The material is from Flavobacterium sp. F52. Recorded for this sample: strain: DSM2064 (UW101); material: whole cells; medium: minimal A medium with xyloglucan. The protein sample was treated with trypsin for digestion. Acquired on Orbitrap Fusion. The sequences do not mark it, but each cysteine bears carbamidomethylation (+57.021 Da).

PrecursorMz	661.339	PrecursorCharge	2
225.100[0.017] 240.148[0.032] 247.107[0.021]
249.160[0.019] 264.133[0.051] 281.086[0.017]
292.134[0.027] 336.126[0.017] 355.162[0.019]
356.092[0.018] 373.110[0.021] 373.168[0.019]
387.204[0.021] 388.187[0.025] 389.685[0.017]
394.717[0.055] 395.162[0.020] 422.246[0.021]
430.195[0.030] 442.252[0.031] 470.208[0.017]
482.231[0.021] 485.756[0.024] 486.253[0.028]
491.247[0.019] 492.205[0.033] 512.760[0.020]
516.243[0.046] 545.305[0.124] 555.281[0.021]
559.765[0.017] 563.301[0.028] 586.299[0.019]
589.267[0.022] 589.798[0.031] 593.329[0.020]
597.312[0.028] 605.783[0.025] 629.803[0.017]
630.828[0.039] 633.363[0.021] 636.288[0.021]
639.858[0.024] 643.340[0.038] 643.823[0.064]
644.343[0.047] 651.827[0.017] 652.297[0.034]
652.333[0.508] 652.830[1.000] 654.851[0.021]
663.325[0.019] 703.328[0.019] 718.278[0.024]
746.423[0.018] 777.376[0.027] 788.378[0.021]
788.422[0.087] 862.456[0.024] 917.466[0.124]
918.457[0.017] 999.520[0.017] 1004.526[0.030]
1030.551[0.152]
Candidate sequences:
#1 QYIEKDGALER (confidence 0.99)
Monoisotopic mass: 1320.6674 Da
Explained intensity: 69%
Cleavages seen: 5 of 10
Peak identities: 264.133 a2 | 292.134 b2 | 387.204 b3-H2O | 388.187 b3-NH3 | 394.717 y7(2+) | 430.195 EKDG internal | 486.253 IEKD internal | 516.243 b4-H2O | 545.305 y5 | 597.312 y10(2+) | 644.343 b5-H2O | 652.333 p-H2O(2+) | 652.830 p-NH3(2+) | 777.376 b6 | 788.422 y7 | 917.466 y8 | 1030.551 y9